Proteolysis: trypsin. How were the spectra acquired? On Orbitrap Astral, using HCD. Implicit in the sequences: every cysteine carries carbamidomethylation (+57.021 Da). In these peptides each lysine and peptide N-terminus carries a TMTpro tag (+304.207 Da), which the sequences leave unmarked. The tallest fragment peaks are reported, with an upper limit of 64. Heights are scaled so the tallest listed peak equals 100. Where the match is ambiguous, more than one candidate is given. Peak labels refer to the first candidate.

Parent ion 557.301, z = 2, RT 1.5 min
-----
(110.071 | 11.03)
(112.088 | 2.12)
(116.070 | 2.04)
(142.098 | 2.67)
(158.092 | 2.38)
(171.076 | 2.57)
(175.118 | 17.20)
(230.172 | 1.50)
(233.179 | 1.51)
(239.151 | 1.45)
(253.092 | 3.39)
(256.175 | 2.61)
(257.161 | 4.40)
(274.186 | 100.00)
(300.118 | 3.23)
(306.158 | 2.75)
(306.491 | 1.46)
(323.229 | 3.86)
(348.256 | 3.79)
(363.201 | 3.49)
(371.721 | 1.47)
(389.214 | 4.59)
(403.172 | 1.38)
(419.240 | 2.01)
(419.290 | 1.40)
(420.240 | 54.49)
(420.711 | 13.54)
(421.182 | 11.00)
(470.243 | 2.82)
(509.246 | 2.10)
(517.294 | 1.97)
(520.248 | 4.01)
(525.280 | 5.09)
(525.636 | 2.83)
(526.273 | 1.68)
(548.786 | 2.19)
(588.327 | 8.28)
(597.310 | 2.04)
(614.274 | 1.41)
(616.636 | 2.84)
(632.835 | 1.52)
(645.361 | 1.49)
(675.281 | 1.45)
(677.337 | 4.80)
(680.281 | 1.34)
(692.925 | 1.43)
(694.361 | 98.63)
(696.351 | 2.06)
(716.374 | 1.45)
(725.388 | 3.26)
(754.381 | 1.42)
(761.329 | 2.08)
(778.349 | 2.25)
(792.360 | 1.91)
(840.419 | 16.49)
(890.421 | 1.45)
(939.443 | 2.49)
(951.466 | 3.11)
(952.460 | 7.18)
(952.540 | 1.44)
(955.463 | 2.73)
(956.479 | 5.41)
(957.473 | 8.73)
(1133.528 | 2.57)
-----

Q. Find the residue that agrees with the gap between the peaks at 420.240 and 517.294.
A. The observed gap, 97.054, agrees with the residue mass of proline (P), 97.053.

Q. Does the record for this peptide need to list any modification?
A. No.

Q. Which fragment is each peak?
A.
175.12 y1 +R
274.19 y2 +V
389.21 y3 +D
526.27 y4 +H
597.31 y5 +A
694.36 y6 +P
420.24 b1 +D
517.29 b2 +P
588.33 b3 +A
725.39 b4 +H
363.20 b4^2
840.42 b5 +D
420.71 b5^2
470.24 b6^2 +V
158.09 y1-NH3
256.18 y2-H2O
257.16 y2-NH3
509.25 y4-NH3
677.34 y6-NH3
548.79 p-NH3^2
253.09 int(HD)
306.16 int(PAH)
421.18 int(PAHD)
520.25 int(PAHDV)
110.07 H immonium
112.09 R-NH3 immonium

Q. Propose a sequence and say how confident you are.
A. DPAHDVR 99%